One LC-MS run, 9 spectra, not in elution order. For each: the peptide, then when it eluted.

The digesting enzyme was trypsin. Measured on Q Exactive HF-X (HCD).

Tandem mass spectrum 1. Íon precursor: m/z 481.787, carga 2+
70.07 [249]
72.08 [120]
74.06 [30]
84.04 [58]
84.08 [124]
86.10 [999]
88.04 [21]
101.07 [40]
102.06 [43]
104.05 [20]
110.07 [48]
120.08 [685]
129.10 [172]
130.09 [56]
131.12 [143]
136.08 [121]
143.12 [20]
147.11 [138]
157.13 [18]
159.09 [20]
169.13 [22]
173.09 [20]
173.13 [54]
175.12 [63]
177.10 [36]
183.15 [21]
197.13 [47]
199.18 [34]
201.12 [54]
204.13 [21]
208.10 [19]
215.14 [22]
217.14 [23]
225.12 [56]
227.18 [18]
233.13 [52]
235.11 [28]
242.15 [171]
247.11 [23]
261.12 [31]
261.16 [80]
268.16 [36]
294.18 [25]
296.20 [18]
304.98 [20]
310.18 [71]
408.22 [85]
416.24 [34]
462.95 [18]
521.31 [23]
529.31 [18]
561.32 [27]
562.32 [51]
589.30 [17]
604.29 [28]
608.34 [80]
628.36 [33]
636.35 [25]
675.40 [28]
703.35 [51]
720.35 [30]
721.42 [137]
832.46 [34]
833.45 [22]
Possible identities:
  LQISIFGGK | confident
Fragment assignments:
y1: 147.11
y2: 204.13
y3: 261.16
y4: 408.22
y5: 521.31
y6: 608.34
y7: 721.42
b2: 242.15
y1-H2O: 129.10
y1-NH3: 130.09
y8-NH3: 832.46
y8-H2O++: 416.24
b2-NH3: 225.12
internal-IS-CO: 173.13
internal-IS: 201.12
imm. Q-NH3: 84.04
imm. K-NH3: 84.08
imm. L/I: 86.10
imm. Q: 101.07
imm. F: 120.08
Eluted at 70.5 min

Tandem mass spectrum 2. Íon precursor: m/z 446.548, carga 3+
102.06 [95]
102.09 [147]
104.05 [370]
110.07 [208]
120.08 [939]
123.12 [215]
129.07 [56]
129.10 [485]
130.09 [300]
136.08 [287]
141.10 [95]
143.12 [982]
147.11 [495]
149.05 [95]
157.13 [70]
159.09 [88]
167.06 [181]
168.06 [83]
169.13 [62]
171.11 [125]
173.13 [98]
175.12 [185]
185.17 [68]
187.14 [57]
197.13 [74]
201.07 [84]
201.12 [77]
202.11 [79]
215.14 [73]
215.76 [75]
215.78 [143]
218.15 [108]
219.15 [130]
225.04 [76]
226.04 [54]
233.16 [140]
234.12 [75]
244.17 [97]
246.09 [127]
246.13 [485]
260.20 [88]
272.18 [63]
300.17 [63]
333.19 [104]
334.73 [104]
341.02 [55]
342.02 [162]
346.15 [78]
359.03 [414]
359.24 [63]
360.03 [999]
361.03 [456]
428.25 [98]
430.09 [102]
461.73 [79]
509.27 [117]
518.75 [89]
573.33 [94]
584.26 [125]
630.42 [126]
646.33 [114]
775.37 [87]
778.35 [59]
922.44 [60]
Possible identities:
  GLMNFEHYQAK | confident
Fragment assignments:
y1: 147.11
y2: 218.15
y4: 509.27
y5: 646.33
y6: 775.37
y7: 922.44
y7++: 461.73
y8++: 518.75
y9++: 584.26
b2: 171.11
y1-H2O: 129.10
y1-NH3: 130.09
y2-NH3: 201.12
a2: 143.12
imm. E: 102.06
imm. M: 104.05
imm. H: 110.07
imm. F: 120.08
imm. Y: 136.08
Eluted at 50.8 min

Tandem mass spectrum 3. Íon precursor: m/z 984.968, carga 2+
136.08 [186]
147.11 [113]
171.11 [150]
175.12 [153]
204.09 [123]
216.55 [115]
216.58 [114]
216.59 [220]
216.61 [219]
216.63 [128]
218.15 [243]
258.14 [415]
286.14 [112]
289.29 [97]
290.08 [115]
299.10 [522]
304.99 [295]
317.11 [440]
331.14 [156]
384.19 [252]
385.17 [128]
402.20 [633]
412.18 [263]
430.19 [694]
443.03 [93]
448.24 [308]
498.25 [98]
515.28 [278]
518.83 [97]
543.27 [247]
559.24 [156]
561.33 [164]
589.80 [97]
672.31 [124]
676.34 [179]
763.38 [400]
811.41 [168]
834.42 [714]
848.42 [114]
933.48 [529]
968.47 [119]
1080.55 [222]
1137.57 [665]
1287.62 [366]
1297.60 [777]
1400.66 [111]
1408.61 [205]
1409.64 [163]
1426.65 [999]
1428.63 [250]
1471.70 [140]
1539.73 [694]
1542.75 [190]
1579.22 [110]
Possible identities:
  GDSGIIEC(+57.02)GFVASEVTEAK | confident
Fragment assignments:
y1: 147.11
y2: 218.15
y4: 448.24
y6: 676.34
y7: 763.38
y8: 834.42
y9: 933.48
y10: 1080.55
y11: 1137.57
y12: 1297.60
y13: 1426.65
y14: 1539.73
b4: 317.11
b5: 430.19
b6: 543.27
b7: 672.31
y13-NH3: 1409.64
b4-H2O: 299.10
b5-H2O: 412.18
a5: 402.20
a6: 515.28
internal-GI: 171.11
internal-SGI: 258.14
internal-EC(+57.02): 290.08
Eluted at 71.5 min

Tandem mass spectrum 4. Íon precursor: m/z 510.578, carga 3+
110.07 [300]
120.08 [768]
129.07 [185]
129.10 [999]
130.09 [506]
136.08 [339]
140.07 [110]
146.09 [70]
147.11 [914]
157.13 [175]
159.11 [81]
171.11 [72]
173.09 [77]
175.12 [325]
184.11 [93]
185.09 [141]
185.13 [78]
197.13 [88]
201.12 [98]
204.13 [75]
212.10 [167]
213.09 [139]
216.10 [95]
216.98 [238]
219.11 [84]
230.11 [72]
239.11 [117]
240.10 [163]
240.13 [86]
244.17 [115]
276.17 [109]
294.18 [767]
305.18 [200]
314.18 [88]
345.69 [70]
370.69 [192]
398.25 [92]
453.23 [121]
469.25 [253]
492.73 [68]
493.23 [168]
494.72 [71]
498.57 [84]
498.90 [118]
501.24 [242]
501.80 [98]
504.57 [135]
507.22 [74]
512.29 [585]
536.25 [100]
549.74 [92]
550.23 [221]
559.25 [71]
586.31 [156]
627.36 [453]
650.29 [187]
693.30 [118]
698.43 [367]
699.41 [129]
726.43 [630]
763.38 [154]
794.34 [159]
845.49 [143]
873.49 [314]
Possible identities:
  QTAIQGHTWC(+57.02)AEK | confident
Fragment assignments:
y1: 147.11
y4: 507.22
y5: 693.30
y6: 794.34
y8++: 494.72
b2: 230.11
y1-H2O: 129.10
y1-NH3: 130.09
y9-H2O++: 549.74
y9-NH3++: 550.23
b2-H2O: 212.10
b2-NH3: 213.09
p-H2O+++: 504.57
imm. H: 110.07
Eluted at 35.9 min

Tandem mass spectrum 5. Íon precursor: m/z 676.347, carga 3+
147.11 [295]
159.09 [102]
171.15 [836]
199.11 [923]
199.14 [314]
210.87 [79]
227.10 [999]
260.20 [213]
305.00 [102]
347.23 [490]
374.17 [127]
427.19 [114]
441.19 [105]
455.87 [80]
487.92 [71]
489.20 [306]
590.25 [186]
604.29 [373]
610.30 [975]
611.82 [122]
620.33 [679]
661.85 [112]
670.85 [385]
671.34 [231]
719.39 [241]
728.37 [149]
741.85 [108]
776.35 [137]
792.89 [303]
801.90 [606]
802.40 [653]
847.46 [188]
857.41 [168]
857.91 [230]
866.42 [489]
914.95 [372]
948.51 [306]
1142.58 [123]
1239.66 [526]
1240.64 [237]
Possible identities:
  VVPEFDTPGHTQSWVSIK | confident
Fragment assignments:
y1: 147.11
y2: 260.20
y3: 347.23
y7: 847.46
y8: 948.51
y10: 1142.58
y11: 1239.66
y11++: 620.33
y12++: 670.85
y13++: 728.37
y14++: 801.90
y15++: 866.42
y16++: 914.95
y16+++: 610.30
b2: 199.14
y11-NH3++: 611.82
y12-H2O++: 661.85
y14-H2O++: 792.89
y15-H2O++: 857.41
y15-NH3++: 857.91
a2: 171.15
internal-TP: 199.11
internal-PE: 227.10
internal-PEF: 374.17
internal-PEFD: 489.20
imm. W: 159.09
y14++ M+1: 802.40
Eluted at 67.5 min

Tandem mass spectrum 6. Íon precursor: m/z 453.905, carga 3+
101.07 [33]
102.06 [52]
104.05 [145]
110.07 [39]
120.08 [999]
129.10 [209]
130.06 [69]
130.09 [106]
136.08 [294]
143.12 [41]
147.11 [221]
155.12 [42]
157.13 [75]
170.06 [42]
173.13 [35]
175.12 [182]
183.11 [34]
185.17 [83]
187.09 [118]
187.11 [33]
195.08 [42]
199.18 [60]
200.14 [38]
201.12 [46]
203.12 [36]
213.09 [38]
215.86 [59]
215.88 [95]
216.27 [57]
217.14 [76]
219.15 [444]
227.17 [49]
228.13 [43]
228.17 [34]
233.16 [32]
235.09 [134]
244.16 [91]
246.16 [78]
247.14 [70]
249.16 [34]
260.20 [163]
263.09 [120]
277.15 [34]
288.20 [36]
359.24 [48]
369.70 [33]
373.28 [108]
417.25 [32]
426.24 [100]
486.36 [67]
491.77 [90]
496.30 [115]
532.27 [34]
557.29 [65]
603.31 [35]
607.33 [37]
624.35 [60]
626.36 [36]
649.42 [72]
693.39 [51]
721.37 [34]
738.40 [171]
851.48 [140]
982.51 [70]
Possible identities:
  FVMMLNQHIAR | confident
Fragment assignments:
y1: 175.12
y2: 246.16
y3: 359.24
y4: 496.30
y5: 624.35
y6: 738.40
y6++: 369.70
y7: 851.48
y7++: 426.24
y8: 982.51
y8++: 491.77
y9++: 557.29
b2: 247.14
y5-NH3: 607.33
y6-NH3: 721.37
a2: 219.15
internal-LN-CO: 200.14
internal-LN: 228.13
internal-MM: 263.09
imm. Q: 101.07
imm. M: 104.05
imm. H: 110.07
imm. F: 120.08
Eluted at 60.0 min

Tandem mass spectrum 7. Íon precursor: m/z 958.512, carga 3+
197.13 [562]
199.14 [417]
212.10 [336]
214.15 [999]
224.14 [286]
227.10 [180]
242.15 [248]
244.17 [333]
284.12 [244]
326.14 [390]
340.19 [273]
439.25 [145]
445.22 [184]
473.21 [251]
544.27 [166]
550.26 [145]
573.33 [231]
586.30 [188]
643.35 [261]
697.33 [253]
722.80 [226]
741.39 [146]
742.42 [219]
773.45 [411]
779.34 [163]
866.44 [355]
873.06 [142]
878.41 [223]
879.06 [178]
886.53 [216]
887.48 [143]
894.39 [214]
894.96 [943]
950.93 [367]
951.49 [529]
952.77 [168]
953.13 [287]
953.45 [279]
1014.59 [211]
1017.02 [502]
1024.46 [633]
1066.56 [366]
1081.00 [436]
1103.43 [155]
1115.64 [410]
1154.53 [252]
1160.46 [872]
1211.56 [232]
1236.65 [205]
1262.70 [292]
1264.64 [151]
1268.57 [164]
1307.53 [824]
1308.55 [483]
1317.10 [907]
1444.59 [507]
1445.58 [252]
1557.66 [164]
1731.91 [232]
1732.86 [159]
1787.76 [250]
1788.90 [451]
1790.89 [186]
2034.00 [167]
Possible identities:
  VVFGPELVMLGPDEQFTQLSLSGGKPK | confident
Fragment assignments:
y2: 244.17
y6: 573.33
y8: 773.45
y9: 886.53
y10: 1014.59
y11: 1115.64
y12: 1262.70
y16: 1731.91
y16++: 866.44
y17: 1788.90
y17++: 894.96
y18++: 951.49
y19++: 1017.02
y20++: 1066.56
y24++: 1264.64
b2: 199.14
b7: 742.42
internal-GPE: 284.12
internal-PEL: 340.19
internal-PELV: 439.25
Eluted at 92.4 min

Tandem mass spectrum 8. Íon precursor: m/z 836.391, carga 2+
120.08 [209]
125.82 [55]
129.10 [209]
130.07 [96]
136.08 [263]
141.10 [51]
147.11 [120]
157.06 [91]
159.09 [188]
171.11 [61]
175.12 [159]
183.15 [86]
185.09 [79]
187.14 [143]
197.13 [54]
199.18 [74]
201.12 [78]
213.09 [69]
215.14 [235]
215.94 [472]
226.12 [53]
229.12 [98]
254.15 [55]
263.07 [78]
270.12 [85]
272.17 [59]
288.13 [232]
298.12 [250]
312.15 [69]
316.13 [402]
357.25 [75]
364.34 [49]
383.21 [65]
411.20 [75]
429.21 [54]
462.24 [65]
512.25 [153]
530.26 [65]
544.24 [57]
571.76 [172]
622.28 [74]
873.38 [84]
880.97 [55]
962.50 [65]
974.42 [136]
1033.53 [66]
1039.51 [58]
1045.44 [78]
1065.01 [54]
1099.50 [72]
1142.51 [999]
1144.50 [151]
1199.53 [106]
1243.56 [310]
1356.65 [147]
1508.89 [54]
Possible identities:
  EWITPATC(+57.02)MYMIR | confident
Fragment assignments:
y1: 175.12
y6: 873.38
y7: 974.42
y8: 1045.44
y9: 1142.51
y9++: 571.76
y10: 1243.56
y10++: 622.28
y11: 1356.65
b2: 316.13
b3: 429.21
b4: 530.26
b2-H2O: 298.12
b3-H2O: 411.20
b4-H2O: 512.25
a2: 288.13
internal-IT-CO: 187.14
internal-IT-H2O: 197.13
internal-IT: 215.14
imm. Y: 136.08
imm. W: 159.09
Eluted at 80.8 min

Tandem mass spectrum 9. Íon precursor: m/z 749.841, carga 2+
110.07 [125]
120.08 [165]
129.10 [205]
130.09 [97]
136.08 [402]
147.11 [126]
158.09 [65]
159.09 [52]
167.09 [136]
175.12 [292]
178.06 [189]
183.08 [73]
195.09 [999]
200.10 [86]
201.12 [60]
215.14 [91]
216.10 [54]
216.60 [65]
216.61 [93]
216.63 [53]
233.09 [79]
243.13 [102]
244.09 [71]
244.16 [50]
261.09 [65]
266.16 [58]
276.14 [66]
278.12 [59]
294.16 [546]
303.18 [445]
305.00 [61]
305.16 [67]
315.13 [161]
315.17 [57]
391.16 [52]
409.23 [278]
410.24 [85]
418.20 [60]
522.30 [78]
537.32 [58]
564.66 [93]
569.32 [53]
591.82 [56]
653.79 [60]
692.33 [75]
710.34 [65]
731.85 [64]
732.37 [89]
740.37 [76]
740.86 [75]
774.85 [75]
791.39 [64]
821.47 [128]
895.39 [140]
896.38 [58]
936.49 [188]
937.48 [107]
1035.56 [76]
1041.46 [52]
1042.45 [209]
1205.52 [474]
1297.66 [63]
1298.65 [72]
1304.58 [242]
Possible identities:
  GHVYFTNFDDQR | confident
Fragment assignments:
y1: 175.12
y2: 303.18
y3: 418.20
y7: 895.39
y8: 1042.45
y9: 1205.52
y10: 1304.58
b2: 195.09
b3: 294.16
y1-NH3: 158.09
b3-H2O: 276.14
a2: 167.09
a3: 266.16
internal-TN: 216.10
internal-DQ: 244.09
imm. H: 110.07
imm. F: 120.08
imm. Y: 136.08
Eluted at 49.8 min